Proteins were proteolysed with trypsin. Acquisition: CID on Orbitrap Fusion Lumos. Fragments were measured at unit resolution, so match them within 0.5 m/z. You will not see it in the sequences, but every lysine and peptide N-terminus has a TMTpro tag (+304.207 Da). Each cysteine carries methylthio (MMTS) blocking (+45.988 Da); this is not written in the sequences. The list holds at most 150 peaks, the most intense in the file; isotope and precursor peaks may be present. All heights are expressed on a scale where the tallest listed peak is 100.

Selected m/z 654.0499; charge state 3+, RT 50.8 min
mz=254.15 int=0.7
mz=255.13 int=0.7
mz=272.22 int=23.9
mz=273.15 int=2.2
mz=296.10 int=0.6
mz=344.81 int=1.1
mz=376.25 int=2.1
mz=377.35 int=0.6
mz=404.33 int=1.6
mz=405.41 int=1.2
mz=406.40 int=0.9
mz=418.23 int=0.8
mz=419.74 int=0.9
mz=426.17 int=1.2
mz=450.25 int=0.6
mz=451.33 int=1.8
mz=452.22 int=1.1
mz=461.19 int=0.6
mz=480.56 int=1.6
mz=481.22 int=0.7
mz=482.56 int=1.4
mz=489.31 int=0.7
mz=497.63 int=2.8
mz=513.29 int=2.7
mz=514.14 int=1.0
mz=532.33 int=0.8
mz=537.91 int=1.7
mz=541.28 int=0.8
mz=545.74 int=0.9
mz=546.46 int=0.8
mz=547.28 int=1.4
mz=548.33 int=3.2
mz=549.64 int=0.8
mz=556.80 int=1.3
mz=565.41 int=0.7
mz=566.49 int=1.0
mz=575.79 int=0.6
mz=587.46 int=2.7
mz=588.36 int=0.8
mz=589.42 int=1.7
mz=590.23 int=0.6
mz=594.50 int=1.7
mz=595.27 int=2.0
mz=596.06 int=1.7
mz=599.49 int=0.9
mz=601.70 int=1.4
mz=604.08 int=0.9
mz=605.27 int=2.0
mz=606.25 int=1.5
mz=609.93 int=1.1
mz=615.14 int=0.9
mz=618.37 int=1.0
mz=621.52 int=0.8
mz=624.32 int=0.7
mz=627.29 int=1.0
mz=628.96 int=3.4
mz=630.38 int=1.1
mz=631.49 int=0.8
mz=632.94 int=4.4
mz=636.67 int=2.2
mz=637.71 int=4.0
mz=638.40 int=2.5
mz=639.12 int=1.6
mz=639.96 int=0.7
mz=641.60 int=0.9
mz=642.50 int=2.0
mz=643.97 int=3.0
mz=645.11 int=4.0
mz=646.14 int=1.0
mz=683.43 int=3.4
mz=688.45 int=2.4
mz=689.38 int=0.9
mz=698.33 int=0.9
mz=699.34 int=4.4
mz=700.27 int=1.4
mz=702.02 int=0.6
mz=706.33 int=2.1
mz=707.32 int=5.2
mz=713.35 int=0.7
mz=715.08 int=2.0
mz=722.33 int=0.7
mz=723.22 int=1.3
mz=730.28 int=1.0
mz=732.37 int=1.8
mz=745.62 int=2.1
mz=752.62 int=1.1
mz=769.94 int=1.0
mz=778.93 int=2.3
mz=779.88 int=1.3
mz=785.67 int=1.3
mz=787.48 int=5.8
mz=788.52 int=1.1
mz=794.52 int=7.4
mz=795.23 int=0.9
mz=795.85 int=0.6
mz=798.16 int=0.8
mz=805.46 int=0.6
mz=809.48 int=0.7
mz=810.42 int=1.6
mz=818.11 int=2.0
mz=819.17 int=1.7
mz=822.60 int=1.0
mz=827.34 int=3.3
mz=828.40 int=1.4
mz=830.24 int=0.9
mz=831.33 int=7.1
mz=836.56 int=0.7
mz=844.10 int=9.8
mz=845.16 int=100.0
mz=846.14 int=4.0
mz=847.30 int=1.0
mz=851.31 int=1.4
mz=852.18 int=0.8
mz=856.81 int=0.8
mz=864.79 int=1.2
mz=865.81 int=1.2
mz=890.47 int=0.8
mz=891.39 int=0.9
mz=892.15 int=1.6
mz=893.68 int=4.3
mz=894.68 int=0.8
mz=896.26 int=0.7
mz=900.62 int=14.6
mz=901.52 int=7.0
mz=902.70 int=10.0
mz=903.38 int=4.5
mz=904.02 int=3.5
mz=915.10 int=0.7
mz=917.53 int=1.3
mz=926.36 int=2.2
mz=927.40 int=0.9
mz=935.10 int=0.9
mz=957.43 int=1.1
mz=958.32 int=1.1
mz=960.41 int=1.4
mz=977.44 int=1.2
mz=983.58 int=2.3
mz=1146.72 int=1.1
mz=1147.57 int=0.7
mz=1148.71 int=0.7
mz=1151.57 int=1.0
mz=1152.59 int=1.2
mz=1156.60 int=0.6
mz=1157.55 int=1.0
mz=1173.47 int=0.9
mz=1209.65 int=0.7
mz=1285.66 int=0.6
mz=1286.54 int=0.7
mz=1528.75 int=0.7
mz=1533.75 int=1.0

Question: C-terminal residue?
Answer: Arginine, symbol R.

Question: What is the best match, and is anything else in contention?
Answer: VQGVVPVPERPPEPR
Match confidence: secure, 99%

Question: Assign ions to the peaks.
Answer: y2+ at 272.22; y10++ at 587.46; b9++ at 605.27; b10++ at 683.43; b4+ at 688.45; b4+ M+1 at 689.38; y13++ at 715.08; y14++ at 778.93; b5+ at 787.48; b5+ M+1 at 788.52; b13++ at 845.16; b14++ at 893.68; b7+ at 983.58

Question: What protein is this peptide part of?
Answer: Rho GTPase-activating protein 32 (ARHGAP32, A7KAX9), residues 1338 to 1352.

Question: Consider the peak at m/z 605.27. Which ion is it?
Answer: The peak at m/z 605.27 comes from b9++, that is, the first 9 residues (VQGVVPVPE), charge 2+.

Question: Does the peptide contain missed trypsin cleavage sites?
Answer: The peptide contains none.

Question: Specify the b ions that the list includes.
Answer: b4, b5, b7, b9, b10, b13 and b14.